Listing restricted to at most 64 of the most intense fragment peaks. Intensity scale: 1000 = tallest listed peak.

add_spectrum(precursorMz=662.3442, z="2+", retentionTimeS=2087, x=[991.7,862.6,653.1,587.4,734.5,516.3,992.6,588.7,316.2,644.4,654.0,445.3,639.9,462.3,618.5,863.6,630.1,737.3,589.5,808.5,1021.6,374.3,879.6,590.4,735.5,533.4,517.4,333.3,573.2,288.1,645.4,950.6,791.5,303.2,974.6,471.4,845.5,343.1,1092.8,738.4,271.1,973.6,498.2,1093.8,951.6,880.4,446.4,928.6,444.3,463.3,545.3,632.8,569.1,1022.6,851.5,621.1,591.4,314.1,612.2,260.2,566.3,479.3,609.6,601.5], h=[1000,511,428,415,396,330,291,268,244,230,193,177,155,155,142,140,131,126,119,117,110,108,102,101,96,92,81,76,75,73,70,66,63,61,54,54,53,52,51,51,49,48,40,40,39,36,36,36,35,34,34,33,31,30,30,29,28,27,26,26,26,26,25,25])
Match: (+57.02)-FKEQFAAAAAGR [50%] / FK(+57.02)EQFAAAAAGR [25%]
These differ only in where the modification sits.
What each peak is for the first candidate: 303.2 is y3 | 316.2 is b2-NH3 | 333.3 is b2 | 374.3 is y4 | 444.3 is b3-H2O | 445.3 is y5 or b3-NH3 | 462.3 is b3 | 463.3 is b3 iso1 | 516.3 is y6 | 517.4 is y6 iso1 | 573.2 is b4-NH3 | 587.4 is y7 | 653.1 is precursor-H2O 2+ | 734.5 is y8 | 735.5 is y8 iso1 | 737.3 is b5 | 738.4 is b5 iso1 | 791.5 is b6-NH3 | 808.5 is b6 | 845.5 is y9-NH3 | 851.5 is a7 | 862.6 is y9 | 863.6 is y9 iso1 | 879.6 is b7 | 880.4 is b7 iso1 | 950.6 is b8 | 951.6 is b8 iso1 | 973.6 is y10-H2O | 974.6 is y10-NH3 | 991.7 is y10 | 992.6 is y10 iso1 | 1021.6 is b9 | 1022.6 is b9 iso1 | 1092.8 is b10 | 1093.8 is b10 iso1

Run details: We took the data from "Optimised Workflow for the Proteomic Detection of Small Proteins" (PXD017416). Species of origin: Bacillus subtilis subsp. subtilis str. 168. Sample details: strain: 168 trp+; material: cells; extract: trypsin digest; method: LTQ Orbitrap Elite, CID. Protease used: trypsin. The peptide ions were fragmented by CID. Fragment masses are of low resolution, good to about 0.5 m/z.